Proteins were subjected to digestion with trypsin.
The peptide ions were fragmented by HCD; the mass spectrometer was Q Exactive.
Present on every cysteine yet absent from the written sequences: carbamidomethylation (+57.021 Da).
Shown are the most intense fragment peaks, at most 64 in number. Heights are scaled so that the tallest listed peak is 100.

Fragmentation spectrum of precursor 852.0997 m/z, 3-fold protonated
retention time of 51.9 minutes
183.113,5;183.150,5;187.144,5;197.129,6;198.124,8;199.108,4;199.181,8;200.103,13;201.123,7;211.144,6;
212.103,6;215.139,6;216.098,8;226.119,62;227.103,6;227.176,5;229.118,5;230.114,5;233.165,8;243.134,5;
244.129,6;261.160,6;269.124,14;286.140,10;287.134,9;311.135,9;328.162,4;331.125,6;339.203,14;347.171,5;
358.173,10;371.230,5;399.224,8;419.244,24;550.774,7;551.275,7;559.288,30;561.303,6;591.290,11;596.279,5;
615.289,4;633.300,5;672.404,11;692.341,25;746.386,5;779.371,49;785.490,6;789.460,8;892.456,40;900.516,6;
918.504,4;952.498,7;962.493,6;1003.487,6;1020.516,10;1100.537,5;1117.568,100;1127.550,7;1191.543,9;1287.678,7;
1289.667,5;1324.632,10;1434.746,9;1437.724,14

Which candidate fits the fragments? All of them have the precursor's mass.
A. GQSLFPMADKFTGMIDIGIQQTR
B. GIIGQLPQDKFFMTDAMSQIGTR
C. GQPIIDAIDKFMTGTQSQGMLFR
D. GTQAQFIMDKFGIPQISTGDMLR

Candidate D, GTQAQFIMDKFGIPQISTGDMLR.

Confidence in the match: 99%
Explained peaks:
183.11  internal IS-H2O
183.15  internal IP-CO
198.12  internal PQ-CO
200.10  internal QA
201.12  internal IS
211.14  internal IP
212.10  internal TQ-H2O
226.12  internal PQ
230.11  internal TQ
233.17  internal FI-CO
244.13  internal DK
261.16  internal FI
269.12  b3-H2O
287.13  b3
328.16  internal QAQ
339.20  internal IPQ
347.17  internal AQF
358.17  b4
419.24  y3
550.77  y10-NH3²⁺
551.28  y10-NH3²⁺+i
559.29  y10²⁺
591.29  y5
615.29  b6-H2O
633.30  b6
692.34  y6
746.39  b7
779.37  y7
892.46  y8
952.50  y17-H2O²⁺
1003.49  y9-NH3
1020.52  y9
1100.54  y10-NH3
1117.57  y10
1287.68  y12
1324.63  b12
1434.75  y13
1437.72  b13